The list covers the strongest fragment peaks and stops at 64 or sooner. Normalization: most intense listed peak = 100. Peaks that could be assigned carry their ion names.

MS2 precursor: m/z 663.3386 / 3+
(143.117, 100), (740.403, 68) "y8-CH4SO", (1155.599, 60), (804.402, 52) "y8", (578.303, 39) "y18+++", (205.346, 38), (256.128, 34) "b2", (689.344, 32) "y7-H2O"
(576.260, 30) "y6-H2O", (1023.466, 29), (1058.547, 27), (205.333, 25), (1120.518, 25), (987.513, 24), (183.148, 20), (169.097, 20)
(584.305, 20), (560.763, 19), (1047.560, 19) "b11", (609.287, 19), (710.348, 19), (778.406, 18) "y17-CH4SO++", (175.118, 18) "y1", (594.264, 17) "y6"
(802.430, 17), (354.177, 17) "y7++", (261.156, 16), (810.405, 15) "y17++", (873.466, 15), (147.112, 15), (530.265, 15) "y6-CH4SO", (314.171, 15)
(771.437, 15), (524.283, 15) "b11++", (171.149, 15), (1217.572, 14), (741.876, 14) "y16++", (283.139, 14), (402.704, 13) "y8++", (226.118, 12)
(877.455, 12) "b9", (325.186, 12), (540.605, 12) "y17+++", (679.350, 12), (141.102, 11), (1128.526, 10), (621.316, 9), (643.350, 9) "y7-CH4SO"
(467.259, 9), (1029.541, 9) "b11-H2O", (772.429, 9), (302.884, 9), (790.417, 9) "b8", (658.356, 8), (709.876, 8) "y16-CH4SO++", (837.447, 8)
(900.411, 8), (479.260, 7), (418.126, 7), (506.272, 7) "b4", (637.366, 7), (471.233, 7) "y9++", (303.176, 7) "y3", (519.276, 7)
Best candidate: (ac)-VNIHGGAVSLGHPIGM(ox)SGAR (confidence 80%)
Observed mass: 1986.994 Da

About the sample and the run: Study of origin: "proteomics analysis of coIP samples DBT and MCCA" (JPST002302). Organism of origin: Mus musculus. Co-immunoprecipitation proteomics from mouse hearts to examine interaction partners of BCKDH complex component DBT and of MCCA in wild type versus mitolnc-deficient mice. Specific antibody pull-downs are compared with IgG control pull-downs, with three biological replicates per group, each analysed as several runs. Recorded for this sample: treatment: anti-MCCA antibody pull-down. Digestion enzyme: trypsin. Instrument: Q Exactive; fragmentation: HCD.